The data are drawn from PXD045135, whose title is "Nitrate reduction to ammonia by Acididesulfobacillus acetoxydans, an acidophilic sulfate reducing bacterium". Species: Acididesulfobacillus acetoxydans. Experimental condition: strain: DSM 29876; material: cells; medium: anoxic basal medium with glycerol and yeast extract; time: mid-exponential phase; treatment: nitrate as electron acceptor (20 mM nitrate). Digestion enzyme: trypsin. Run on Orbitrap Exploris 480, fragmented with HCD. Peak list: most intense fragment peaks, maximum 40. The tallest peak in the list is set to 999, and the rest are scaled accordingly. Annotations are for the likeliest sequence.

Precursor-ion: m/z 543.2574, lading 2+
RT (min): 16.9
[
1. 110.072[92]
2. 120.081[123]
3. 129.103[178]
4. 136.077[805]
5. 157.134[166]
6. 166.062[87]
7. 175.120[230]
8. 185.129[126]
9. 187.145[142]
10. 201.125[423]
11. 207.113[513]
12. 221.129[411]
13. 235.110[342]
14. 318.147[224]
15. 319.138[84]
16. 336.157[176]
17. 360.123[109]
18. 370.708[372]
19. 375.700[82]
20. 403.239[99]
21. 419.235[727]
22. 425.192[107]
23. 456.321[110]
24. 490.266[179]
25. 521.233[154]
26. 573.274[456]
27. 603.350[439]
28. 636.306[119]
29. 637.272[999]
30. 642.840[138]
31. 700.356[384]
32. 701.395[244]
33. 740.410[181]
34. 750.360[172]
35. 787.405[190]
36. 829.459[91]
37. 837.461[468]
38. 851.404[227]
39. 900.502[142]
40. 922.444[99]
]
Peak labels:
- 425.192: y3
- 637.272: y5
- 319.138: y5^2
- 750.360: y6
- 851.404: y7
- 922.444: y8
- 235.110: b2
- 336.157: b3
- 129.103: y1-H2O
- 573.274: y5-CH4SO
- 787.405: y7-CH4SO
- 318.147: b3-H2O
- 207.113: a2
- 136.077: imm. Y
Suggested sequence: YATLPDMM[Oxidation]K
Probability correct: 50%
Other contenders: YATLPDM[Oxidation]MK, 45%
Source protein: Electron transfer flavoprotein small subunit (DEACI_2541, A0A8S0WZA0); Position in protein: 190-198; Neutral mass: 1084.500 Da